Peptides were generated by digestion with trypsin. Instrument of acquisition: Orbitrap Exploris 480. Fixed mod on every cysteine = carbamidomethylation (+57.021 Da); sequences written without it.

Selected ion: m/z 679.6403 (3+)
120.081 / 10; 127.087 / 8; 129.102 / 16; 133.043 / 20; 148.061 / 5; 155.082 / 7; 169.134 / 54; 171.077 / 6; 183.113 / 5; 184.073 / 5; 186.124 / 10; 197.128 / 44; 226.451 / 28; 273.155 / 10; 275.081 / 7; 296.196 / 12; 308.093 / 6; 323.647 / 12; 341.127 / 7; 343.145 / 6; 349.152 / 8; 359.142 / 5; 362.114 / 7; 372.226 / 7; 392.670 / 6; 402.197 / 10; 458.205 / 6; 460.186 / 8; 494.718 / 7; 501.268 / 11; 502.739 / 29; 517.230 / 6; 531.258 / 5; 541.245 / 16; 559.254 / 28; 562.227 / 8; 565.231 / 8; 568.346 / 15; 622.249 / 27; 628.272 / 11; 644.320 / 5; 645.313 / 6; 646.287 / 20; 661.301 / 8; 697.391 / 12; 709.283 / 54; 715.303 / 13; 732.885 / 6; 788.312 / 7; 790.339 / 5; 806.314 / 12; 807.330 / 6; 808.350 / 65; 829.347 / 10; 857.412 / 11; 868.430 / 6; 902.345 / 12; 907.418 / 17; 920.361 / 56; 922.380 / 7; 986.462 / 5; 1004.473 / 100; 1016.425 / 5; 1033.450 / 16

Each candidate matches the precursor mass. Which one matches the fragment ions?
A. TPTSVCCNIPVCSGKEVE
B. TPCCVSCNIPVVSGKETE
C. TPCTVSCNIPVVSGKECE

(C)

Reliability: almost certain
Matched peaks: y9 1004.473 | y7 808.350 | b8 920.361 | internal PV-CO 169.134 | y6 709.283 | internal PV 197.128 | y9^2 502.739 | b5 559.254 | y5 622.249 | imm C(cam) 133.043 | b6 646.287 | y8 907.418 | b9 1033.450 | b5-H2O 541.245 | internal PVVSGK 568.346 | b8-H2O 902.345 | internal PVV 296.196 | b7 806.314 | b6-H2O 628.272 | internal SGK 273.155 | internal SGKE 402.197 | internal GK 186.124 | b4 460.186 | y4 565.231 | internal CN 275.081 | b3-H2O 341.127 | internal SCN 362.114 | internal VSGK 372.226 | b7-H2O 788.312 | y2 308.093 | internal PCTV 458.205 | b3 359.142 | y1 148.061 | y7-H2O 790.339 | y9-H2O 986.462 | a5 531.258 | b9-NH3 1016.425